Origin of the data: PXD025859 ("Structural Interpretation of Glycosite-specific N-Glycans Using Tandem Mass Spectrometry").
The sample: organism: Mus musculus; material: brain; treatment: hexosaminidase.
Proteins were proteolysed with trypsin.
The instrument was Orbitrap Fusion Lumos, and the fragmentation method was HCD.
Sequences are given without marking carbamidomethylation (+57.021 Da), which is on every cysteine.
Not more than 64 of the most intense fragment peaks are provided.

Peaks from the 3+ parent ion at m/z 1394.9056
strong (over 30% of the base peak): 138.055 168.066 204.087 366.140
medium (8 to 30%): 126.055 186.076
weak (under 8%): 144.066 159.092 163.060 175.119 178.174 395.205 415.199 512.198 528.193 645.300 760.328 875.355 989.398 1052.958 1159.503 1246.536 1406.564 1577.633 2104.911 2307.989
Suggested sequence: LDWLGNCSGLNDDSYGYR, glycosylated (about 2077 Da of glycan, composition uncertain), taking the precursor as the M+1 isotope peak 90%
Fragment assignments: 138.055 (oxonium HexNAc fragment) | 144.066 (oxonium HexNAc fragment) | 159.092 (immonium W) | 168.066 (oxonium HexNAc-2H2O) | 175.119 (y1) | 186.076 (oxonium HexNAc-H2O) | 204.087 (oxonium HexNAc) | 366.140 (oxonium HexHexNAc) | 395.205 (y3) | 415.199 (b3) | 512.198 (oxonium HexHexNAcFuc) | 528.193 (oxonium Hex2HexNAc) | 645.300 (y5) | 760.328 (y6) | 875.355 (y7) | 989.398 (y8) | 1052.958 (Y0^2) | 1159.503 (y10) | 1246.536 (y11) | 1406.564 (y12) | 1577.633 (y14) | 2104.911 (Y0) | 2307.989 (Y1)